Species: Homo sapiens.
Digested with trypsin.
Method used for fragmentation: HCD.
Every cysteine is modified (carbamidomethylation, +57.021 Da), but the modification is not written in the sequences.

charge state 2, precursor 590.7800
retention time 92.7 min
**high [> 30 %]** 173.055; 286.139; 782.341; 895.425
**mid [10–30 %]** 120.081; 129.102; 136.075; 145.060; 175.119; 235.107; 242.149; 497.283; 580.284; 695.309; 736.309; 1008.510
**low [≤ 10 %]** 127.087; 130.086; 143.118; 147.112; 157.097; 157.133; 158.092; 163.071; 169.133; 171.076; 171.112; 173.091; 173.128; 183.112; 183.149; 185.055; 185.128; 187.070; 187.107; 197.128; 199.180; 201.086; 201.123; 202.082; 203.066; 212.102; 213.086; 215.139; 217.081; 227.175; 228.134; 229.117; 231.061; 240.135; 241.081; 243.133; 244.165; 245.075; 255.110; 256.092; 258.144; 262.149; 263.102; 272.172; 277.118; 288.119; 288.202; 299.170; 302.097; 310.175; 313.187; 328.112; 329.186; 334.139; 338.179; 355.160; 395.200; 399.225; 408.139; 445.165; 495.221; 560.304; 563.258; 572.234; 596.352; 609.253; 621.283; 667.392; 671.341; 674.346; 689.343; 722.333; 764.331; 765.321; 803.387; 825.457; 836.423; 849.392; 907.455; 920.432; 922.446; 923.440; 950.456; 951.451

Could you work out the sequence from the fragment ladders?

Precursor m/z 590.7800 at 2+ works out to 1179.545 Da neutral mass.

y ions: C-terminus first, starting mass water plus a proton (19.018):
y1 175.119: +156.101 = R
y2 338.179: +163.060 = Y
y4 580.284: +242.105 = a gap that could be N + Q
y5 695.309: +115.025 = D
y6 782.341: +87.032 = S
y7 895.425: +113.084 = L/I
y8 1008.510: +113.085 = L/I
Last y -> MH+ (whole peptide): 172.04 = a gap that could be D + G

b ions: N-terminus first, starting mass one proton (1.007):
b? 173.055: +172.048 = a gap that could be D + G
b? 286.139: +113.084 = L/I
b? 399.225: +113.086 = L/I

So far the sequence reads <172.048>LLSD<242.105>YR, with masses in place of the unread parts. Mass does not tell L from I, so L stands for either.

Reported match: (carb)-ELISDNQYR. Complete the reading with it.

(carb)-E weighs 172.048, for the gap of 172.048.
NQ weighs 242.102, for the gap of 242.105.
The peptide's calculated mass is 1179.552 Da.

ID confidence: firm, 99%
What each peak is:
175.119 y1
338.179 y2
580.284 y4
695.309 y5
782.341 y6
895.425 y7
1008.510 y8
173.055 b1
286.139 b2
399.225 b3
158.092 y1-NH3
563.258 y4-NH3
764.331 y6-H2O
765.321 y6-NH3
145.060 a1
258.144 a2
173.128 internal IS-CO
183.112 internal IS-H2O
185.055 internal SD-H2O
199.180 internal LI-CO
201.123 internal IS
203.066 internal SD
227.175 internal LI
445.165 internal SDNQ
136.075 imm Y